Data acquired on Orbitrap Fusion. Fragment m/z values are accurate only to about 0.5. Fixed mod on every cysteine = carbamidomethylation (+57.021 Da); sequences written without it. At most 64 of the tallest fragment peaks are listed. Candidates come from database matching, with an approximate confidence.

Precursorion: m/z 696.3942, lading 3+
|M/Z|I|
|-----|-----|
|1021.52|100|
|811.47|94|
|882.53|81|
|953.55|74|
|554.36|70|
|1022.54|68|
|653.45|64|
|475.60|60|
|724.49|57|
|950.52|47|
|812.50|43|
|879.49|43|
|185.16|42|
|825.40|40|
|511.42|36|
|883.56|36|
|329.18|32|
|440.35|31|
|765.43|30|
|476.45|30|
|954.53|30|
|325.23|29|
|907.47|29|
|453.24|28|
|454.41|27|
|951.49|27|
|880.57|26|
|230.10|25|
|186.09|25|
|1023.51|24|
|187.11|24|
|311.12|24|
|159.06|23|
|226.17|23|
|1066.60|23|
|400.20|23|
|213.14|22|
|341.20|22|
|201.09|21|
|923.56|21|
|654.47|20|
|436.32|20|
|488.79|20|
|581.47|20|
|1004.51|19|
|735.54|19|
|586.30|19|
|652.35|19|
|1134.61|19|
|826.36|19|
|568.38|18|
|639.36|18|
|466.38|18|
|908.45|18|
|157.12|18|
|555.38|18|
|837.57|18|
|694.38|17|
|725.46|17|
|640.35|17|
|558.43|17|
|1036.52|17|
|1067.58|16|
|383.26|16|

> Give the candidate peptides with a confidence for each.
SK[+8.0142]LEDIANAALAASAVTQVAK[+8.0142] (confident)

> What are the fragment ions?
1021.52: b10
811.47: y8
882.53: y9
953.55: y10
554.36: y5
1022.54: b10 M+1
653.45: y6
724.49: y7
950.52: b9
812.50: y8 M+1
879.49: b8
511.42: b10++
883.56: y9 M+1
440.35: b8++
765.43: b7
954.53: y10 M+1
325.23: y3
453.24: y4
951.49: b9 M+1
880.57: b8 M+1
226.17: y2
1066.60: y11
654.47: y6 M+1
436.32: y4-NH3
1134.61: b11
466.38: b4
555.38: y5 M+1
694.38: b6
725.46: y7 M+1
1067.58: y11 M+1
383.26: b7++